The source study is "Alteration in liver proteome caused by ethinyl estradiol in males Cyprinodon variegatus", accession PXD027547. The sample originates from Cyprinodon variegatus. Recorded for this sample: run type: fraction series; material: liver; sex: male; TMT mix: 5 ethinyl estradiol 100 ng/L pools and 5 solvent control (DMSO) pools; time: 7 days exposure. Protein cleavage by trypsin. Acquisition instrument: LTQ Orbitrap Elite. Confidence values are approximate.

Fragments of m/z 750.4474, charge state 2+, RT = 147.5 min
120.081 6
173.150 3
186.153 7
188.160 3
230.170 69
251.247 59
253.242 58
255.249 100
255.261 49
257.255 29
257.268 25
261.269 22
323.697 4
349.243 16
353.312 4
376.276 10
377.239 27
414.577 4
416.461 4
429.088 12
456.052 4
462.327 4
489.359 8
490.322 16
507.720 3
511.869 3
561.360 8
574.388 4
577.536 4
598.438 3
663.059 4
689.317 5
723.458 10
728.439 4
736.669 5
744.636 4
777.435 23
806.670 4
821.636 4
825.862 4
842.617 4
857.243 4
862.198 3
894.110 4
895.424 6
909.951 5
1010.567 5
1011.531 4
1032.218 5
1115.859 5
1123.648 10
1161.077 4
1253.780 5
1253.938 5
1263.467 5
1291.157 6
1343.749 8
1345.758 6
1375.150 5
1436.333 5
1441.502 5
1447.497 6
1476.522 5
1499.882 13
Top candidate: (tmt)-FIATDFSLK(tmt) (0.99)
Monoisotopic mass: 1498.8801 Da; Mass error: +0.1 ppm; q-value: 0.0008; Source protein: Nardilysin b (N-arginine dibasic convertase) (A0A3Q2G042); Taxon: Cyprinodon variegatus; Neutral mass: 1498.880 Da
Peak labels:
ion	m/z
whole tag	230.170
b1	377.239
b5	777.435
b2	490.322
a1	349.243
parent	1499.882
y4	723.458
y8	1123.648
y1	376.276
y2	489.359
b3	561.360
F immonium	120.081
y7	1010.567
b7	1011.531
a2	462.327